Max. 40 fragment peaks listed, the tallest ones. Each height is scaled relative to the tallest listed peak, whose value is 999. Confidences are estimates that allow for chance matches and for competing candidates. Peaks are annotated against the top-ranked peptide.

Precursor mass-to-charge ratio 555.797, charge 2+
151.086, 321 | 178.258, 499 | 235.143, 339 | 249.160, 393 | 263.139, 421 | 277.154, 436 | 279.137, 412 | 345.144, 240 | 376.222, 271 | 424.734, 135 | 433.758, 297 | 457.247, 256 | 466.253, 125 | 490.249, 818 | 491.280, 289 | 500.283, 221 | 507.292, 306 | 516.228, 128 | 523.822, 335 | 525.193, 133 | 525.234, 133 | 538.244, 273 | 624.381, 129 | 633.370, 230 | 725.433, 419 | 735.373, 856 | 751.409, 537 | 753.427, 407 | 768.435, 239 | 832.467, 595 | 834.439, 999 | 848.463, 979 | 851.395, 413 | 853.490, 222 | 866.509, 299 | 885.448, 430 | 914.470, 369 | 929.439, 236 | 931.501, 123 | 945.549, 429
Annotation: 249.160: a(2); 277.154: b(2); 279.137: y(2); 376.222: b(3); 735.373: y(7); 832.467: b(8); 834.439: y(8); 945.549: b(9)
Putative IDs:
#1 LYVVVSGNLM(+15.99) | fair, 80%
#2 IYVQEM(+15.99)AKL | speculative, 5%
Another sequence also explains some of the peaks.
Precursor neutral mass: 1109.579 Da

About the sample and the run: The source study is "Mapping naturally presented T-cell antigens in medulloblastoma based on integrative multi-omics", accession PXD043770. Derived from Homo sapiens. Sample details: material: brain tumor tissue; clinical group: medulloblastoma; extract: HLA class I immunoprecipitation (W6/32). Protease digestion: not performed. The fragmentation method was CID, and the measurements were made on Orbitrap Fusion Lumos.